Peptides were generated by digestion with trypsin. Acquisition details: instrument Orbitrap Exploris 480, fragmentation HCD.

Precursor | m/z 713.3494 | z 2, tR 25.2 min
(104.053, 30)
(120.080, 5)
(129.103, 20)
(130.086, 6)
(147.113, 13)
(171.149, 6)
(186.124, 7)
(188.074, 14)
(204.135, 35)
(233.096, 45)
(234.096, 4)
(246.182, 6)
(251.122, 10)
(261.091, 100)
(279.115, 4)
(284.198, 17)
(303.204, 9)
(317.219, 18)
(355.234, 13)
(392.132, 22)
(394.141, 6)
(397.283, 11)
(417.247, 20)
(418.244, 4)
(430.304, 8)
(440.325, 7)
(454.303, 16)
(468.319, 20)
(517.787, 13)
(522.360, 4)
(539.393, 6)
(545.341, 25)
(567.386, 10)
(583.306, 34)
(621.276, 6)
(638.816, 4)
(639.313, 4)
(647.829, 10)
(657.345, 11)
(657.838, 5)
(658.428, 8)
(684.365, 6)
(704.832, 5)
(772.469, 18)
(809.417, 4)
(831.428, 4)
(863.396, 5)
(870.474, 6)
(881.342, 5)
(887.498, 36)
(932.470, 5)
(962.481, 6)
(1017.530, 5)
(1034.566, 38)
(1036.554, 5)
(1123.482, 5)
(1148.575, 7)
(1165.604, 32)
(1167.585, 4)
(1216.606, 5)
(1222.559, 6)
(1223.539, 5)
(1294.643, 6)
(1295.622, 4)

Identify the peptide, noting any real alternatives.
MEMFDNIKNVGK
Reliability: very strong

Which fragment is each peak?
y1 (147.113), y2 (204.135), y3 (303.204), y4 (417.247), y5 (545.341), y6 (658.428), y7 (772.469), y8 (887.498), y9 (1034.566), y9^2 (517.787), y10 (1165.604), y10^2 (583.306), y11 (1294.643), y11^2 (647.829), b2 (261.091), b3 (392.132), b9 (1123.482), b10 (1222.559), y1-H2O (129.103), y1-NH3 (130.086), y2-H2O (186.124), y8-NH3 (870.474), y9-NH3 (1017.530), y10-NH3 (1148.575), y11-H2O^2 (638.816), y11-NH3^2 (639.313), a2 (233.096), p-NH3^2 (704.832), MF-CO internal (251.122), MF internal (279.115), MFD internal (394.141), M immonium (104.053), F immonium (120.080)

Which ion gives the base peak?
The peak at m/z 261.091 is b2: the first 2 residues (ME), charge 1+.